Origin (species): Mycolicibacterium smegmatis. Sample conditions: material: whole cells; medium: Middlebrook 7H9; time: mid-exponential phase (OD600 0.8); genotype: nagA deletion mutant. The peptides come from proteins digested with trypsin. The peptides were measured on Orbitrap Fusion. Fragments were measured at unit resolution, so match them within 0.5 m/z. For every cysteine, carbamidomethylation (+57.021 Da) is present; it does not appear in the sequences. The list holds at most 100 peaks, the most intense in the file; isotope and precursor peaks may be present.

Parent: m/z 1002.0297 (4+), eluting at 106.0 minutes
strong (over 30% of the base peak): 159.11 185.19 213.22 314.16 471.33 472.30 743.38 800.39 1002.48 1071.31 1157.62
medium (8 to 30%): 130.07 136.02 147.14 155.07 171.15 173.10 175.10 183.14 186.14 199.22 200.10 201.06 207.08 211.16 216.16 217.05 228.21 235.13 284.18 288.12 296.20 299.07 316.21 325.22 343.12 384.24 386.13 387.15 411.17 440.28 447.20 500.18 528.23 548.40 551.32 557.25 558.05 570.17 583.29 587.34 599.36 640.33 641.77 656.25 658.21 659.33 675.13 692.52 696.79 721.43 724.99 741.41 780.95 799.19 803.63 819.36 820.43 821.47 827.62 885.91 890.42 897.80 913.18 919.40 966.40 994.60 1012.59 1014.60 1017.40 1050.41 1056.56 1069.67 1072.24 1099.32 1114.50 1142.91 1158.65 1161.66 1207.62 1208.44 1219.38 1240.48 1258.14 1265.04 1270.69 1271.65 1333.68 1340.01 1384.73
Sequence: LVTADWLASNLGRPGLAIVESDEDVLLYDTGHIPGAVK, high, 90%
Modified residues: none
Mass error: +0.0 ppm
Share of listed intensity explained: 31%
Bonds covered: 10 of 37
Source protein: Sulfurtransferase (MSMEG_1809, A0QTE3)
Precursor neutral mass: 4004.090 Da
What each peak is:
y1-NH3 130.07
imm Y 136.02
y1 147.14
imm W 159.11
a2 185.19
b2 213.22
y2-H2O 228.21
b3-H2O 296.20
b3 314.16
y5 471.33
y5 isotope 472.30
b5 500.18
y7 721.43
y10 994.60
b10 1071.31
b10 isotope 1072.24
y11 1157.62
y11 isotope 1158.65
y12 1270.69